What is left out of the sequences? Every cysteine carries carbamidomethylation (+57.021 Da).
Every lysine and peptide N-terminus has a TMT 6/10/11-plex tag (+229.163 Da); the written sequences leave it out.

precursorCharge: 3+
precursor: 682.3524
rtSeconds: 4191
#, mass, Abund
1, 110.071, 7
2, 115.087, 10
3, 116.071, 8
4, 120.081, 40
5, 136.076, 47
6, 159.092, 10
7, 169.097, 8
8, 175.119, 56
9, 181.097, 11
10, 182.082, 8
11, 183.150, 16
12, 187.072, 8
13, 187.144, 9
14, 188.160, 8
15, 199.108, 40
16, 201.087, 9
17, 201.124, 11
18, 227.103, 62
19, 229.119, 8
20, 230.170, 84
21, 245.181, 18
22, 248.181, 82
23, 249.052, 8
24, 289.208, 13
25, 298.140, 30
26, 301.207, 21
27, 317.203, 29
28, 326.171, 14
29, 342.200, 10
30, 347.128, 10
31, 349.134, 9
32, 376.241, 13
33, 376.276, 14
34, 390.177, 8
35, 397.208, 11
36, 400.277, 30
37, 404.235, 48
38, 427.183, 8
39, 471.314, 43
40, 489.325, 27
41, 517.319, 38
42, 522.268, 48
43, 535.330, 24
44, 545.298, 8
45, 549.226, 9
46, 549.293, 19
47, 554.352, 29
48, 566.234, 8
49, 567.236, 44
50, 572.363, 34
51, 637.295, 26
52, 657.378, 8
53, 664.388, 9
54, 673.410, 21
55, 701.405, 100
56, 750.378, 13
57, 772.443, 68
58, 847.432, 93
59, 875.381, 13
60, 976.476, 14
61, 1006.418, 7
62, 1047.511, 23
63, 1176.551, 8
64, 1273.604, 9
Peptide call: AVATEAPEAEPLDAFER
Probability correct: 0.99
Mods: only the fixed ones; Calculated monoisotopic mass: 2044.0316 Da; Precursor mass error: +1.8 ppm; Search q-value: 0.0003; Observed mass: 2044.035 Da; Termini: one end was not made by the enzyme; Residues the ladder does not order: A14-E16
Peak assignments:
- imm F, 120.081
- internal AP, 169.097
- y1, 175.119
- internal DA, 187.072
- internal PE-CO, 199.108
- internal EA, 201.087
- internal LD-CO, 201.124
- internal PE, 227.103
- internal LD, 229.119
- tag ion, 230.170
- internal EAP, 298.140
- b1, 301.207
- internal PLD, 326.171
- internal PLDA, 397.208
- b2, 400.277
- internal EAPE, 427.183
- b3, 471.314
- y4, 522.268
- b4-H2O, 554.352
- b4, 572.363
- y5, 637.295
- a5, 673.410
- b5, 701.405
- y6, 750.378
- b6, 772.443
- y7, 847.432
- y8, 976.476
- y9, 1047.511
- y10, 1176.551
- y11, 1273.604

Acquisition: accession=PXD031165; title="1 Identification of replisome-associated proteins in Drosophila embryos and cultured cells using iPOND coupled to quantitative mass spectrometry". This one is from Drosophila melanogaster. Experimental condition: extract: iPOND streptavidin pull-down of EdU-labelled nascent chromatin; multiplexed conditions: EdU pulse and thymidine chase replicates. The protein sample was treated with trypsin for digestion. Fragmentation used: HCD.